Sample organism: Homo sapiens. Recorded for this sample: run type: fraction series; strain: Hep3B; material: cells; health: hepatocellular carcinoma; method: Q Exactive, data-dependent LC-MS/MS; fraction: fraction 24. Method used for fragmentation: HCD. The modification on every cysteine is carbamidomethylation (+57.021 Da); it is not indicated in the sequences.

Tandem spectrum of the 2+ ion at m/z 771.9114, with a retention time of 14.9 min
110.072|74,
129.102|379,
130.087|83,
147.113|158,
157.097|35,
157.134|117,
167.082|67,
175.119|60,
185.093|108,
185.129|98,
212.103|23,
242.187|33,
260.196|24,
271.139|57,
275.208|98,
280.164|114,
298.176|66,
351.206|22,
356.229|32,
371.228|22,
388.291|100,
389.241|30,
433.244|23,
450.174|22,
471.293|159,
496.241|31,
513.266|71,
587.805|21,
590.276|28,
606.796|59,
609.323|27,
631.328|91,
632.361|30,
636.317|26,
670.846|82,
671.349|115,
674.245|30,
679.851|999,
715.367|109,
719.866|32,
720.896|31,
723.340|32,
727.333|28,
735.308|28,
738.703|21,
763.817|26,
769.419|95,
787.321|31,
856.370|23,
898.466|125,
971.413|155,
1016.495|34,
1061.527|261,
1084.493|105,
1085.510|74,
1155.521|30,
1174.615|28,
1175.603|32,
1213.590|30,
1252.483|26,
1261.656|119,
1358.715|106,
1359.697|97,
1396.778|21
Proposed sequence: LAPSIYEHEDIKK
How sure: 99%
Elemental formula: C70H111N17O22
Source protein: DNA replication licensing factor MCM4 (MCM4, P33991)
Protein's organism: Homo sapiens
Order not fixed by the main ion series: E9-D10
Fragment assignments:
110.072,H immonium
129.102,y1-H2O
130.087,y1-NH3
147.113,y1
157.097,int. PS-CO
157.134,a2
167.082,int. PS-H2O
185.093,int. PS
185.129,b2
242.187,int. IK
275.208,y2
280.164,int. PSI-H2O
298.176,int. PSI
351.206,b4-H2O
388.291,y3
587.805,y9²⁺
631.328,y10²⁺
632.361,y5
670.846,y11-H2O²⁺
671.349,y11-NH3²⁺
679.851,y11²⁺
715.367,y12²⁺
769.419,y6
898.466,y7
1061.527,y8
1155.521,b10
1174.615,y9
1261.656,y10
1358.715,y11